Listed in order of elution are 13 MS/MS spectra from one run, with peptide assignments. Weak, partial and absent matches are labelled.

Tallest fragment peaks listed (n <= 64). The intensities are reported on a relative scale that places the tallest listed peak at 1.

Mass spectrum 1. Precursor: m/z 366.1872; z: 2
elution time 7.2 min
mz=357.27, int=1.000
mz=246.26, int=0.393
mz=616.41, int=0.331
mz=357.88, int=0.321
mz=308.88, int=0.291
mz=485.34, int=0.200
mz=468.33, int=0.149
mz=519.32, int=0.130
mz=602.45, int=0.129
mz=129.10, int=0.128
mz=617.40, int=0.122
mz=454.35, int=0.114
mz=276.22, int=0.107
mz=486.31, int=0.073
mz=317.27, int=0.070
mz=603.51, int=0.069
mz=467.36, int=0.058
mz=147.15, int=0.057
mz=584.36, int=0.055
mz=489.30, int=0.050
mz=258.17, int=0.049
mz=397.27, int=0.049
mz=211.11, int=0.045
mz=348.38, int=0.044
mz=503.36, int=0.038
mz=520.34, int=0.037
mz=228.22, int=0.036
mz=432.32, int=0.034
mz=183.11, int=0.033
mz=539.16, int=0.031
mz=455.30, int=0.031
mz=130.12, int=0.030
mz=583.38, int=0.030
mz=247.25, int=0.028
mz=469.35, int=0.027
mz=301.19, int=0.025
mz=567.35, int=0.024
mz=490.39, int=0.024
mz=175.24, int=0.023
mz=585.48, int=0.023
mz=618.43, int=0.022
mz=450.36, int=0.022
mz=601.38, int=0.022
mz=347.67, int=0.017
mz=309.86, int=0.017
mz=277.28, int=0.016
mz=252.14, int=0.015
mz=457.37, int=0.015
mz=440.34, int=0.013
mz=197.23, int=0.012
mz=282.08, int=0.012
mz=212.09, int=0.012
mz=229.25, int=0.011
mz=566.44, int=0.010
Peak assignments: {"y1": 175.24, "b2-H2O": 211.11, "y2-H2O": 228.22, "y2": 246.26, "y3": 317.27, "parent-H2O^2": 357.27, "b4-H2O": 397.27, "y4": 432.32, "b5-H2O": 468.33, "b5-H2O 13C": 469.35, "y5-H2O": 485.34, "y5": 503.36, "y6-H2O": 584.36, "y6-H2O 13C": 585.48, "y6": 602.45}
Proposed peptides: {"EVADAAR": 0.90}

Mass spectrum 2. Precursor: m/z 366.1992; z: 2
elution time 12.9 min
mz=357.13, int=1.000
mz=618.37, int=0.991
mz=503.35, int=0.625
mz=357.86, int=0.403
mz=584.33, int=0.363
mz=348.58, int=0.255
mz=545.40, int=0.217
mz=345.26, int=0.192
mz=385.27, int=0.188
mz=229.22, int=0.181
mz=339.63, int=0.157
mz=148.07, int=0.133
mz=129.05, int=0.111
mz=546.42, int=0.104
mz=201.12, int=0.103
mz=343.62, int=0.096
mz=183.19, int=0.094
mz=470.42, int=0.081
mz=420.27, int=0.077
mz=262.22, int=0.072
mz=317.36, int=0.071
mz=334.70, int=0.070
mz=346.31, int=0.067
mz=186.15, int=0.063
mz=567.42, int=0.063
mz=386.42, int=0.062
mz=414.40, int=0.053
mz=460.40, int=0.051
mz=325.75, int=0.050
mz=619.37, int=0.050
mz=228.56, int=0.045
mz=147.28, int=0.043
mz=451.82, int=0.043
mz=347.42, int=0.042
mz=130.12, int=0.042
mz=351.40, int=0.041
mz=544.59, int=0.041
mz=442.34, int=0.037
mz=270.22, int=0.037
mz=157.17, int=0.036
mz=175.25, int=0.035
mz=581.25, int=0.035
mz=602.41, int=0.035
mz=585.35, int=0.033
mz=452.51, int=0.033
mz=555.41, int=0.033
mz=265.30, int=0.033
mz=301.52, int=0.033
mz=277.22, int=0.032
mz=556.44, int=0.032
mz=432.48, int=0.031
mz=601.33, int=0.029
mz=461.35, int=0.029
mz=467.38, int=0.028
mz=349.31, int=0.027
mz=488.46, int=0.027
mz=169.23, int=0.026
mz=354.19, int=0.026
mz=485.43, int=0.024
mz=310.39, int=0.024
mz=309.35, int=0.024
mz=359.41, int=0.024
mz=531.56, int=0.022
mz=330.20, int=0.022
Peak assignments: {"y1-H2O": 129.05, "y1": 147.28, "y2": 262.22, "b5": 470.42, "y4": 488.46, "y5": 545.40, "y5 13C": 546.42, "b6-H2O": 567.42, "y6": 602.41}
Proposed peptides: {"EGGIIDK": 0.85, "something else": 0.15}

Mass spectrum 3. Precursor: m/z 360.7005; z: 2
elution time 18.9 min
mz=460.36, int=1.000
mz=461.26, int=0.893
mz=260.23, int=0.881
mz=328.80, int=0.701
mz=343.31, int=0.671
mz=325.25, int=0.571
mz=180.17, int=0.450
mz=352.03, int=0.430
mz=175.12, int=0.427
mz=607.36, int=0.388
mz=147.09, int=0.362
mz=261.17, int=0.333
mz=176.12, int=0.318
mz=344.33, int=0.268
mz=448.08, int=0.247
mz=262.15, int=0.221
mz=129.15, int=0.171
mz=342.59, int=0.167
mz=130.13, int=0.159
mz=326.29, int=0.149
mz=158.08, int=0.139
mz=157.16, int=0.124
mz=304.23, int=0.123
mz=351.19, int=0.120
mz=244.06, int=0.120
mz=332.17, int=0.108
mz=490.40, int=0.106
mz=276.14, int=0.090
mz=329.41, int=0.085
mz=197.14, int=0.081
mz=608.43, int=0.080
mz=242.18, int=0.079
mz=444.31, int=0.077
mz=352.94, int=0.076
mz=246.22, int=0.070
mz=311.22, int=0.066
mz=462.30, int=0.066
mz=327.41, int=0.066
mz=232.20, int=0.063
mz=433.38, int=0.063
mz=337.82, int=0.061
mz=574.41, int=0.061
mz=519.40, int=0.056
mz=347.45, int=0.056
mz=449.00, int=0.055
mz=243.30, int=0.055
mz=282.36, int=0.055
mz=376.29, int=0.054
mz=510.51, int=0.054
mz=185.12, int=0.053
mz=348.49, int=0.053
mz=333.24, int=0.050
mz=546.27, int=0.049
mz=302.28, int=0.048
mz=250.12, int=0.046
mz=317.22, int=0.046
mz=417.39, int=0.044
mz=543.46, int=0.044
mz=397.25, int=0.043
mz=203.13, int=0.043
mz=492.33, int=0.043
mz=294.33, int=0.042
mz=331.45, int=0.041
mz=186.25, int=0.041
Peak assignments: none
Proposed peptides: unassigned

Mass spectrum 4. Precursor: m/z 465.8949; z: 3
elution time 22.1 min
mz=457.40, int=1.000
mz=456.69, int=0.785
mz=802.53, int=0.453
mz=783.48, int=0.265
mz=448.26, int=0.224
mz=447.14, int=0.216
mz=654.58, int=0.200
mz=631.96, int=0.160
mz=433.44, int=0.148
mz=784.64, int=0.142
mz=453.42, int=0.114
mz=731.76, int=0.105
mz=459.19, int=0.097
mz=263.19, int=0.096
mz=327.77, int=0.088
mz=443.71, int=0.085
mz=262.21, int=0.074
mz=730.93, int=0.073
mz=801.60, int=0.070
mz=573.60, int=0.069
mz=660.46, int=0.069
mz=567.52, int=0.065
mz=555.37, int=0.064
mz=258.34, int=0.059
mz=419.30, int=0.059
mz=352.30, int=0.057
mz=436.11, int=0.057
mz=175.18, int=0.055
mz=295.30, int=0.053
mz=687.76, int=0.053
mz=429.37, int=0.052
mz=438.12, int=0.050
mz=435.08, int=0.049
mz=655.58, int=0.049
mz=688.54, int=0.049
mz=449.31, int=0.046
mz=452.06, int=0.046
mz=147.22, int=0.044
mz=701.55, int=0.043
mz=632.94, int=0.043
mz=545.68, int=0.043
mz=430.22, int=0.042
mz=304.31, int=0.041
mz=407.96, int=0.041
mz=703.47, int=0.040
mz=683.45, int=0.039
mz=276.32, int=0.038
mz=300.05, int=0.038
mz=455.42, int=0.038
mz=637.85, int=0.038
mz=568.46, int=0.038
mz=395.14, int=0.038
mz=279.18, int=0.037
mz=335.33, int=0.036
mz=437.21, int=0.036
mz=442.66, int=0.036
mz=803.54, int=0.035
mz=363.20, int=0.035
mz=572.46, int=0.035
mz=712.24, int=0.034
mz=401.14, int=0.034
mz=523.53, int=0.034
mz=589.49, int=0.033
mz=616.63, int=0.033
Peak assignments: none
Proposed peptides: none found

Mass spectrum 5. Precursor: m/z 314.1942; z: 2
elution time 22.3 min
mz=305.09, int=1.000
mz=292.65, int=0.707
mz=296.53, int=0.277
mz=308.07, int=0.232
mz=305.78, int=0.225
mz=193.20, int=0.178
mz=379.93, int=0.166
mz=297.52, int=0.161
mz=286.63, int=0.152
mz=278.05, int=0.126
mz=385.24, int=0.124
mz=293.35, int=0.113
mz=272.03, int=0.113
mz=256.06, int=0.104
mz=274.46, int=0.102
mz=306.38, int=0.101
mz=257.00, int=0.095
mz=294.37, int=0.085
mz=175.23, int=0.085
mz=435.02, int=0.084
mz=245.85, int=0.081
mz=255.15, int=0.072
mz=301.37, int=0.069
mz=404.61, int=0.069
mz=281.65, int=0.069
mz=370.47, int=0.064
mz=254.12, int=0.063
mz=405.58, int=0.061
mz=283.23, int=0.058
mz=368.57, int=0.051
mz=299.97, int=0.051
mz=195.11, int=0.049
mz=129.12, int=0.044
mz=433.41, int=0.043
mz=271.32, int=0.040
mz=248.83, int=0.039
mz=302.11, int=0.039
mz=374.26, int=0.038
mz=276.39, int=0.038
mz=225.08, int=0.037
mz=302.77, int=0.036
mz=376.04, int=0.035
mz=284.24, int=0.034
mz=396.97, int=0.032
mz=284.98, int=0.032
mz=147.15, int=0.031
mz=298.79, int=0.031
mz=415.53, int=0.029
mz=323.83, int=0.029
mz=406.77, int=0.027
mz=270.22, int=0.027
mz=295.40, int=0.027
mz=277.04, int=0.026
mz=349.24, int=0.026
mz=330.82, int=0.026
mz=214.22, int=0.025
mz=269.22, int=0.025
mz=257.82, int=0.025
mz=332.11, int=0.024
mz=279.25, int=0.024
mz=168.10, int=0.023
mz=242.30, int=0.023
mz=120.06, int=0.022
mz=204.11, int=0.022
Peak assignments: none
Proposed peptides: no confident match

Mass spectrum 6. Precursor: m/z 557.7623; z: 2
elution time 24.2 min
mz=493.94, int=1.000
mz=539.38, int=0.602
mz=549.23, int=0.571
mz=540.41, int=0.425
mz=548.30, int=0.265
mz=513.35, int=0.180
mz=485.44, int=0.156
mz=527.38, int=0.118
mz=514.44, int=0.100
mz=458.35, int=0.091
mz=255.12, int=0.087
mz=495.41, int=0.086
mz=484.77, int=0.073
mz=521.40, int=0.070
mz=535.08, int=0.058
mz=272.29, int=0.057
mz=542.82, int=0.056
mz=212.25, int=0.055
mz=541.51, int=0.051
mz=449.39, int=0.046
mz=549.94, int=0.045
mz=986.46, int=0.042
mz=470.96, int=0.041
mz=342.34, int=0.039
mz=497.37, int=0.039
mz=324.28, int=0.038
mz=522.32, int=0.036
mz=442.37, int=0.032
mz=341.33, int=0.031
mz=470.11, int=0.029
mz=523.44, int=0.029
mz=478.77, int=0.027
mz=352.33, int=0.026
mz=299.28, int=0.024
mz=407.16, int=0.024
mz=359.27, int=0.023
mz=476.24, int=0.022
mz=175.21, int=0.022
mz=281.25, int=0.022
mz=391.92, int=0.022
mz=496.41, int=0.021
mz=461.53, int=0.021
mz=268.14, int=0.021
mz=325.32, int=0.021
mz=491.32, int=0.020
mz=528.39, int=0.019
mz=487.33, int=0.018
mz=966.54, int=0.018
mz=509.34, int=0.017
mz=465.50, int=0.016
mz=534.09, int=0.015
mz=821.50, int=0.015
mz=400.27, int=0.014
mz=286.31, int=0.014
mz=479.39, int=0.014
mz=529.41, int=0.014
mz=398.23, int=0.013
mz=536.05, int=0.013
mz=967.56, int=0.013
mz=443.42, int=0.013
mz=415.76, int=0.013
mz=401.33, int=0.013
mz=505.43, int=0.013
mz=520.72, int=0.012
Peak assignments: none
Proposed peptides: unknown

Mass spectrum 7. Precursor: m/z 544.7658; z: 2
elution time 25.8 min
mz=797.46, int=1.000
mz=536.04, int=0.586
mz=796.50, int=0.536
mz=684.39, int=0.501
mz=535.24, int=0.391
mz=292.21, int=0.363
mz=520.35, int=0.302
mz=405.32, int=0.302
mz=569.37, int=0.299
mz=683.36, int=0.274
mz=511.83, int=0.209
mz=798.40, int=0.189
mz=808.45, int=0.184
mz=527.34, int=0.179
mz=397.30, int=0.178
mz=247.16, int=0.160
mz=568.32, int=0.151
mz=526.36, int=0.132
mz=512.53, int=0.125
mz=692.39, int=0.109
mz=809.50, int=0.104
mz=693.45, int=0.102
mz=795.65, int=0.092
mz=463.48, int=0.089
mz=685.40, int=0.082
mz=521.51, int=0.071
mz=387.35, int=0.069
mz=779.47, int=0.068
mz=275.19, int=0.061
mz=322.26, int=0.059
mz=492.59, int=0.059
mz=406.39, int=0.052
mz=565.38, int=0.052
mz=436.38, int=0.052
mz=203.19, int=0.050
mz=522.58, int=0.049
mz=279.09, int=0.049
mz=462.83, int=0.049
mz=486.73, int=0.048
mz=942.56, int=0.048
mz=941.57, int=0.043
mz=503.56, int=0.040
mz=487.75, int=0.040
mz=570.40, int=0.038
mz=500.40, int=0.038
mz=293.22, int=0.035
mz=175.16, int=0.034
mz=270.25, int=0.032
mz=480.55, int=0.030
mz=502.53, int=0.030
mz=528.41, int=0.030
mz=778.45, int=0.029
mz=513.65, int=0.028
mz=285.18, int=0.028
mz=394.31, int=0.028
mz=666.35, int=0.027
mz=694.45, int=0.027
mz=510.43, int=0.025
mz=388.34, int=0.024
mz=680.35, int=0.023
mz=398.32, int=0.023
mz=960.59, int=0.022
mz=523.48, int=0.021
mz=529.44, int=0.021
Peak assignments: none
Proposed peptides: no confident match

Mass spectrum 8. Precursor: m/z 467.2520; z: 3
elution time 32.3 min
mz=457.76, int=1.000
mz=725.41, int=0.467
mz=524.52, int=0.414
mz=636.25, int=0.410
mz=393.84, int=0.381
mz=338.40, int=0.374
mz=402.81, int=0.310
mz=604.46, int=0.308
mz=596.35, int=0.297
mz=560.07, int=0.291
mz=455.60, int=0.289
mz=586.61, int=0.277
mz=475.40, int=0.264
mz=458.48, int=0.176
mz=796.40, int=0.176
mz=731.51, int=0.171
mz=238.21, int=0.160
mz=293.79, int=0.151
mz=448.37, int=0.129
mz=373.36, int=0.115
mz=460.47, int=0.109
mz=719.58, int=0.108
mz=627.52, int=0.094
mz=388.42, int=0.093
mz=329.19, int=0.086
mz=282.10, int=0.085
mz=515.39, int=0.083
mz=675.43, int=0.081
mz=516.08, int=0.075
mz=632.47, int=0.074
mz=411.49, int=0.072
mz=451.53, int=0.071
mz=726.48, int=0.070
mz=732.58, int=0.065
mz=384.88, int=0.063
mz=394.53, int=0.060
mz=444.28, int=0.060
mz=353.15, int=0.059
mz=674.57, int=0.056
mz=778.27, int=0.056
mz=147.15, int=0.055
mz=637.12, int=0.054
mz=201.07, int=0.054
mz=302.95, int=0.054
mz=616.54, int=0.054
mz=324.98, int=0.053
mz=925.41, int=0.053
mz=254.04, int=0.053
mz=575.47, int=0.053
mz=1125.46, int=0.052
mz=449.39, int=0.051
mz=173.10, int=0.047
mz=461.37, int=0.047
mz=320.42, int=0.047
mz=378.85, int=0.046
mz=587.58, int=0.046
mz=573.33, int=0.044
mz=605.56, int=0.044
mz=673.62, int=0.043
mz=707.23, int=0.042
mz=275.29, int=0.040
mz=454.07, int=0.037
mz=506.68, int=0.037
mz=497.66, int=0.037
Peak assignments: none
Proposed peptides: unidentified

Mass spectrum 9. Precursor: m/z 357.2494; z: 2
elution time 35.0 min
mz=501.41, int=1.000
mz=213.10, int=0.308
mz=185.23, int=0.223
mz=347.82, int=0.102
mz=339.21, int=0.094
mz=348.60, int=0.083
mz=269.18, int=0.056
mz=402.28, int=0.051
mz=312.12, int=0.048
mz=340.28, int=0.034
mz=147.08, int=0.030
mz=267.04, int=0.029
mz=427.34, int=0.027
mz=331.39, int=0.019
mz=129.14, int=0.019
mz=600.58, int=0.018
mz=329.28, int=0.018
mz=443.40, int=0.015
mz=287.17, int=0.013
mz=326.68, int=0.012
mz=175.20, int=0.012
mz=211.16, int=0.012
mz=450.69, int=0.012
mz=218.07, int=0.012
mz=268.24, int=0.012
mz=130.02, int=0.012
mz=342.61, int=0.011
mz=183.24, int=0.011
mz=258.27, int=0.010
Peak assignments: {"y1": 147.08, "a2": 185.23, "b2": 213.10, "b3": 312.12, "parent-H2O^2": 347.82, "y4": 402.28, "y5": 501.41}
Proposed peptides: {"LVVALAK": 0.95}

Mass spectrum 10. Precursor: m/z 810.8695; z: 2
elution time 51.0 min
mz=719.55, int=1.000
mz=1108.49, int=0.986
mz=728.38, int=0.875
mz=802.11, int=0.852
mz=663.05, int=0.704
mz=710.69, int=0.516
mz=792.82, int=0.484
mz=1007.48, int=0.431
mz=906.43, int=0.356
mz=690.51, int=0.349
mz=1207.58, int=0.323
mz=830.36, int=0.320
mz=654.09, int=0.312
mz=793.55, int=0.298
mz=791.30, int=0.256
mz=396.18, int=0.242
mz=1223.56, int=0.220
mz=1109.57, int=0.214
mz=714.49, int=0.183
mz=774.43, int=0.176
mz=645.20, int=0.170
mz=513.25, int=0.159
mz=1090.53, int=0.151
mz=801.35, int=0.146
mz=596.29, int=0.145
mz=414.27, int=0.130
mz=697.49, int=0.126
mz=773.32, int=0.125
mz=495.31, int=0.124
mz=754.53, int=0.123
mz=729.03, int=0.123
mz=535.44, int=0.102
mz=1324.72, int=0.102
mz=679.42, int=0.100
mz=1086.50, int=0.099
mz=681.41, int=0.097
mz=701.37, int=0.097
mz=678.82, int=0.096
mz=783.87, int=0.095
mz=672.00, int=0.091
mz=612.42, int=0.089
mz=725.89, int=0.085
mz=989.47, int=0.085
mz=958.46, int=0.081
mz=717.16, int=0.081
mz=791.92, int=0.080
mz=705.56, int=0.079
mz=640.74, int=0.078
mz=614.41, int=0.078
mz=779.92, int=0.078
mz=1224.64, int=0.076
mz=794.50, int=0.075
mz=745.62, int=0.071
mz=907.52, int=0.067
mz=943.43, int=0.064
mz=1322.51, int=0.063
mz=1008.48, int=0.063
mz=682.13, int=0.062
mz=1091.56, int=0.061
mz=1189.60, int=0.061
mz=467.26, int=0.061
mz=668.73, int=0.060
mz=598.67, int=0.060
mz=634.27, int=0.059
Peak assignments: none
Proposed peptides: no reliable match

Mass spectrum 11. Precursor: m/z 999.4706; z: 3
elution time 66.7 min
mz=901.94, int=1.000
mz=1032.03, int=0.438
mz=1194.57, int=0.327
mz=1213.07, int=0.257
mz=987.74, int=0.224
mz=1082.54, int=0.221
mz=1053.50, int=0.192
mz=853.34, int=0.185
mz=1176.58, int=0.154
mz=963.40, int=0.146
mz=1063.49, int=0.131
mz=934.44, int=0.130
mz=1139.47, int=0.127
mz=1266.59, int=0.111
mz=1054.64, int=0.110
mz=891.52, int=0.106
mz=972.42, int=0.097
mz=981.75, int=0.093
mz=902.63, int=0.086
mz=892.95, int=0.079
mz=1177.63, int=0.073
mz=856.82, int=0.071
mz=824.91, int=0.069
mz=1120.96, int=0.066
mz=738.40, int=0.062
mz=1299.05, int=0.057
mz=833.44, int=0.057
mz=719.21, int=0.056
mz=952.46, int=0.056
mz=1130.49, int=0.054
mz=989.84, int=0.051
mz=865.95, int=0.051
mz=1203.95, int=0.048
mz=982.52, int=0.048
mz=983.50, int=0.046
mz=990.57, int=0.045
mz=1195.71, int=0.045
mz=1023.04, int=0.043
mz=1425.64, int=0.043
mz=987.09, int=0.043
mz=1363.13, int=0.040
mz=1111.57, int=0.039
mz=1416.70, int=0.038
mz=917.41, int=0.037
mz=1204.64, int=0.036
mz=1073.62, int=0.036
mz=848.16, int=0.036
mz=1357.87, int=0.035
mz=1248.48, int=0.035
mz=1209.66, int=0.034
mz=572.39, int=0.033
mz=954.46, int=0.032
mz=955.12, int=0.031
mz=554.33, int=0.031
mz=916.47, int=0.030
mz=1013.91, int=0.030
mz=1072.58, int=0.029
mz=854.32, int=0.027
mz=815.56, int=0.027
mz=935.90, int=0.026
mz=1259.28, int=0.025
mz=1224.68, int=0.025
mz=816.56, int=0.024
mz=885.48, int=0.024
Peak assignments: none
Proposed peptides: none found

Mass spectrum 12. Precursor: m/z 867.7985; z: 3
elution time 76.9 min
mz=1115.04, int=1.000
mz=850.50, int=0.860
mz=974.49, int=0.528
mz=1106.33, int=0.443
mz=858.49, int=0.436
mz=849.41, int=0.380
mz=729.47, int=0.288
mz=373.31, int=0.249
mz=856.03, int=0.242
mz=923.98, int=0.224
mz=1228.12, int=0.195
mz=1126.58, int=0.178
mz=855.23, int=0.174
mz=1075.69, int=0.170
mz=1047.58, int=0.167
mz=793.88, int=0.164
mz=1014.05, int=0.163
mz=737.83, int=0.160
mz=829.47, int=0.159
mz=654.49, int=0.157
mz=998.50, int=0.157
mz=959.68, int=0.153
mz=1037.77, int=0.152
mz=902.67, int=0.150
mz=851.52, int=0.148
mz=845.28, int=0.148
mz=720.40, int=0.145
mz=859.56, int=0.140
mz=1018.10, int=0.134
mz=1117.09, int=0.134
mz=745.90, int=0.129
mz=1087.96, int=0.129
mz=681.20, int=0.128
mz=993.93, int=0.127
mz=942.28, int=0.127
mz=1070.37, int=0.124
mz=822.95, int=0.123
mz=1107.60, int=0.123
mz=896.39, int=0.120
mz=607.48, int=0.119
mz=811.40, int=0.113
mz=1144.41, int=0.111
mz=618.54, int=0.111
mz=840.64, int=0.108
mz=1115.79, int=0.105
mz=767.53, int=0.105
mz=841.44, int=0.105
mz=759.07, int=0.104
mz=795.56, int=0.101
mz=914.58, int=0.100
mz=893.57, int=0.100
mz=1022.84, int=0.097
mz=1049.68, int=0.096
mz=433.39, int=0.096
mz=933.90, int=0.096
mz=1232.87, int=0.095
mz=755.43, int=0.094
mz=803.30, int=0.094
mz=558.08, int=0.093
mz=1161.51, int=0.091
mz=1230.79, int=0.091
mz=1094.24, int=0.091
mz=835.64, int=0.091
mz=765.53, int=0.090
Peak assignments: {"y3": 373.31, "y6": 654.49, "b12^2": 729.47, "y7": 755.43, "b14^2": 850.50, "y8": 902.67, "b15^2": 923.98, "b16^2": 974.49, "b19-H2O^2": 1106.33, "b19^2": 1115.04}
Proposed peptides: {"TLYLRDPEENLIELFTPLAPEK": 0.90}

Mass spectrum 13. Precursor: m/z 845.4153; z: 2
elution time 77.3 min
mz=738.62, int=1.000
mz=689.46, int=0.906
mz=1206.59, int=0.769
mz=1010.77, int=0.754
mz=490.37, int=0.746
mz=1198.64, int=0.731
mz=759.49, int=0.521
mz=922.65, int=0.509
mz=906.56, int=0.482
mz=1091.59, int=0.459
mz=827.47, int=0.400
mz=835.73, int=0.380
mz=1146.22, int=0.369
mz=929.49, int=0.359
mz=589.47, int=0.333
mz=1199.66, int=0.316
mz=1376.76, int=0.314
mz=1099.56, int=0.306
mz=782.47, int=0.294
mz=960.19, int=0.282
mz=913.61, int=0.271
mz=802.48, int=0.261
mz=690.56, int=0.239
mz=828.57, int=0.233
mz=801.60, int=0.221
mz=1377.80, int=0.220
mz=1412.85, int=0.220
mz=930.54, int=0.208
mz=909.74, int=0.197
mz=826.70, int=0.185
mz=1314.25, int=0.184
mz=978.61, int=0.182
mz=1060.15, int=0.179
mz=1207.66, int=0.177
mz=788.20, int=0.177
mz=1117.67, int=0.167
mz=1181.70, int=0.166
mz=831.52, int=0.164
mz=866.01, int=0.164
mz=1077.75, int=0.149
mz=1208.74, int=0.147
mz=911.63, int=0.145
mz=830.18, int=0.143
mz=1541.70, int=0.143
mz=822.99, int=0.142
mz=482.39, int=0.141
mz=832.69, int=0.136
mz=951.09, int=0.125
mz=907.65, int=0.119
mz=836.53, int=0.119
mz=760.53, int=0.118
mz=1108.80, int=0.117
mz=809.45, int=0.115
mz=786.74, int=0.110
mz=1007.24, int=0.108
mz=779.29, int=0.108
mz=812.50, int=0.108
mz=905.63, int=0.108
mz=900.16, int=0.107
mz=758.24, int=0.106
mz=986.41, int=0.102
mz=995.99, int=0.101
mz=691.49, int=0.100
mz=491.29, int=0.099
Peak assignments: none
Proposed peptides: no reliable match

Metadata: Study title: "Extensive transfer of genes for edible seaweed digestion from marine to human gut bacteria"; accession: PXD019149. The sample derives from Bacteroides thetaiotaomicron. Cells harvested in mid-exponential phase; soluble proteome by sonication, then SDS-PAGE with 10 gel slices and trypsin digestion; nano-UPLC C18 reversed-phase on LTQ-Orbitrap. Experimental condition: strain: 3731. Proteins were subjected to digestion with trypsin. Note that the data were acquired on LTQ Orbitrap Classic with CID fragmentation. Fragment masses are of low resolution, good to about 0.5 m/z.